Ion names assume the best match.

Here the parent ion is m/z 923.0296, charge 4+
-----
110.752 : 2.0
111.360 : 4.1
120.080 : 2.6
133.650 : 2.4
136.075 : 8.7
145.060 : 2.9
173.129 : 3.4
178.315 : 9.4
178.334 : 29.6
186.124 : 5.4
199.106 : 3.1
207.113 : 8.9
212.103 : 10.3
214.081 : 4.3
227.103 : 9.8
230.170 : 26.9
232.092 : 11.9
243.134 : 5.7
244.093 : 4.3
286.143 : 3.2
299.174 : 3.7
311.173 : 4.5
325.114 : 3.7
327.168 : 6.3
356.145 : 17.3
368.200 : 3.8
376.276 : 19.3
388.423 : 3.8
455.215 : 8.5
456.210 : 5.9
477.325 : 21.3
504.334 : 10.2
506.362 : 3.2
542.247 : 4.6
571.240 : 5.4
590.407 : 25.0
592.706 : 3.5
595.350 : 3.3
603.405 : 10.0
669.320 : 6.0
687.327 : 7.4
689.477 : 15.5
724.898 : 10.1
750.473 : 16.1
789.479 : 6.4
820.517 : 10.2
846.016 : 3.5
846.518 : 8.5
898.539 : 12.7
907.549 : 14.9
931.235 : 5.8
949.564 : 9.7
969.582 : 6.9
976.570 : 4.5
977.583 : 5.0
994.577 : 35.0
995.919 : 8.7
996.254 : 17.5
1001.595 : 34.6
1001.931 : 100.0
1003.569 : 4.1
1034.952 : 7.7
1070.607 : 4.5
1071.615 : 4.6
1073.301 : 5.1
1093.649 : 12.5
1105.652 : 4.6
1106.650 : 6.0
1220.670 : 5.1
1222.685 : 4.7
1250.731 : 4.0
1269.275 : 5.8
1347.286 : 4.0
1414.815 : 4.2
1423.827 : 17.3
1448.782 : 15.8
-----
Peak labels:
  376.28 y(1)
  504.33 y(2)
  603.41 y(3)
  750.47 y(4)
  977.58 y(6)
  1105.65 y(7)
  1220.67 y(8)
  789.48 y(9)++
  846.02 y(10)++
  931.24 y(18)+++
  1001.60 y(20)+++
  145.06 b(2)
  232.09 b(3)
  687.33 b(7)
  846.52 y(5)-NH3
  214.08 b(3)-H2O
  327.17 b(4)-H2O
  456.21 b(5)-H2O
  571.24 b(6)-NH3
  669.32 b(7)-H2O
  311.17 internal NVP
  120.08 immonium F
  230.17 intact tag
  1001.93 y(20)+++ iso1
  1106.65 y(7) iso1
Candidate: SGSLENVPNVGVNK(+229.16)NIFLK(+229.16)DQNIFVQK(+229.16) (confidence 99%)
Mods: a TMT 6/10/11-plex tag on K14, a TMT 6/10/11-plex tag on K19 and a TMT 6/10/11-plex tag on K27
Calculated monoisotopic mass: 3688.0921 Da
Share of listed intensity explained: 41%
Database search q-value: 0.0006
From protein: Biliverdin reductase A (BLVRA, P53004)
Protein positions: 235-261
Species: Homo sapiens
Observed mass: 3688.089 Da
Order not shown by the fragments: S1-G2, L4-V7, P8-N9, V10-F17, N22-I23

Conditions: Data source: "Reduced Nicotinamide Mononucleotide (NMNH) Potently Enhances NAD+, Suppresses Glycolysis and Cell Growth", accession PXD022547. The sample analysed here came from Homo sapiens. Protease used: trypsin. Instrument used: Orbitrap Fusion Lumos. Fragmentation used: HCD.